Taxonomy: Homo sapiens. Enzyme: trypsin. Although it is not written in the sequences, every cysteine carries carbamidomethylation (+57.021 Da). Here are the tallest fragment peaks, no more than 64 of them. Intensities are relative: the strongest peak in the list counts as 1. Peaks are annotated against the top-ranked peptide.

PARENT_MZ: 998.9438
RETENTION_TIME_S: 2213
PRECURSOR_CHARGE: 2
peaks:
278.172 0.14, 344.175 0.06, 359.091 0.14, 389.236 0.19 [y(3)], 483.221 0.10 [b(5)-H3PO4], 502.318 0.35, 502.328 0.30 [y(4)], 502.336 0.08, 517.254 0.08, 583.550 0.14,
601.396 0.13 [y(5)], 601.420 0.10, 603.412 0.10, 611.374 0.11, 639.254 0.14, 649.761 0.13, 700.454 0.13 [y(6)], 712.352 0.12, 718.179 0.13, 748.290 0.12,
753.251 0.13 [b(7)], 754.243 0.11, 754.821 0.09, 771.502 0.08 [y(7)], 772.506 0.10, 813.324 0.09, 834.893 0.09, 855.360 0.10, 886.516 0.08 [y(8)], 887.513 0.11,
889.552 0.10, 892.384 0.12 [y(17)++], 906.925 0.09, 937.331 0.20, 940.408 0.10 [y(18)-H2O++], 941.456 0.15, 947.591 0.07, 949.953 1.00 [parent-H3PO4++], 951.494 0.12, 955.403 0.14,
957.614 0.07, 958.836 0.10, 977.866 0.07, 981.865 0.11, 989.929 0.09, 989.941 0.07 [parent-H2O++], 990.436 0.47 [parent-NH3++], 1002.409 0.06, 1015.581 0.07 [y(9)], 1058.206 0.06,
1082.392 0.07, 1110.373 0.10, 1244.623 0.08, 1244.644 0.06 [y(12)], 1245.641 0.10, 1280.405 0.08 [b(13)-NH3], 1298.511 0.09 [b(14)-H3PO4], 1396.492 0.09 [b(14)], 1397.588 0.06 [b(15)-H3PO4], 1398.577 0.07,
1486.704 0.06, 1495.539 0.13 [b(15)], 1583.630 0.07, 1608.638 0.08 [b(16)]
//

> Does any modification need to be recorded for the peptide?
Yes. To be listed: phosphorylation on S5.

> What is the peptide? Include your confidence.
VNEAS(+79.97)GDGDGEDAVVILEK (99%)

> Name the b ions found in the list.
b7, b14, b15 and b16.

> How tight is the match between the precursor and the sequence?
The computed m/z is 998.9410; the error is therefore +2.8 ppm.

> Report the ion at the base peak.
The peak at m/z 949.953 is assigned to parent-H3PO4++, which represents the whole peptide after loss of phosphoric acid.